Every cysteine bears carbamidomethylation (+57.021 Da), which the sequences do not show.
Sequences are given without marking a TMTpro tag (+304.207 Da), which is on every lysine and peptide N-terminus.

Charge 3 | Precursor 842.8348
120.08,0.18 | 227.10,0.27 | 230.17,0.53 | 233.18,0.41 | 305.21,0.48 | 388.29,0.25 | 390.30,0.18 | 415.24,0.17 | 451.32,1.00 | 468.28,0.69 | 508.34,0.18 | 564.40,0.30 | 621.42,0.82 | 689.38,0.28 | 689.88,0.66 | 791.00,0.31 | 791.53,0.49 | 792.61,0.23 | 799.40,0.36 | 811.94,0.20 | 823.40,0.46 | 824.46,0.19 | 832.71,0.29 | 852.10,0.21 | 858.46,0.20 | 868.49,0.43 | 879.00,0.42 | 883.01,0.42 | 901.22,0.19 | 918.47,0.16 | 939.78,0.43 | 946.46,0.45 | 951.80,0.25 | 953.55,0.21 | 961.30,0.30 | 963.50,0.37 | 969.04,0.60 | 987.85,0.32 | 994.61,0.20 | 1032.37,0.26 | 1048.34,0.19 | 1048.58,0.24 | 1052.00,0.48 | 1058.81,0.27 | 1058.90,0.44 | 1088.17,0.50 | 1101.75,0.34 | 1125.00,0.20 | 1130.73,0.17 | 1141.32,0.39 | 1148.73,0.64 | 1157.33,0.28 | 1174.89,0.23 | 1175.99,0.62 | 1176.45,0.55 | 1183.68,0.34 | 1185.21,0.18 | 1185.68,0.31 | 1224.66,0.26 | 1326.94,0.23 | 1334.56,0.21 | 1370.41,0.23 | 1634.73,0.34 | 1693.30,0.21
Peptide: YMEAFKPFLGIGLK
Posterior probability: 99%
Chemical formula: C103[13C]21H195N19[15N]6O27S | Precursor mass error: -3.0 ppm | Bond coverage: 9 of 13 | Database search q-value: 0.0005 | Protein match: Importin subunit beta-1 (KPNB1, Q14974) | Position in protein: 646-659 | Organism: Homo sapiens | Order taken from the database: M2-A4, P7-F8, G10-I11
Peak assignments:
m/z 120.08: imm F
m/z 305.21: tag ion
m/z 415.24: int. PFLG
m/z 451.32: y1
m/z 468.28: b1
m/z 564.40: y2
m/z 621.42: y3
m/z 689.88: b6++
m/z 791.53: y5
m/z 799.40: b4
m/z 811.94: b8++
m/z 868.49: b9++
m/z 918.47: a5
m/z 946.46: b5
m/z 953.55: b11++
m/z 1148.73: y8

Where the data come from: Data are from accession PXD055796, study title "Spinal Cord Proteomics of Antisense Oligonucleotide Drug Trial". The sample analysed here came from Homo sapiens. Recorded for this sample: run type: fraction series; material: spinal cord tissue; extract: high-pH reversed-phase peptide fraction; fraction: 60. Digestion was done with trypsin. Measured on Orbitrap Astral (HCD).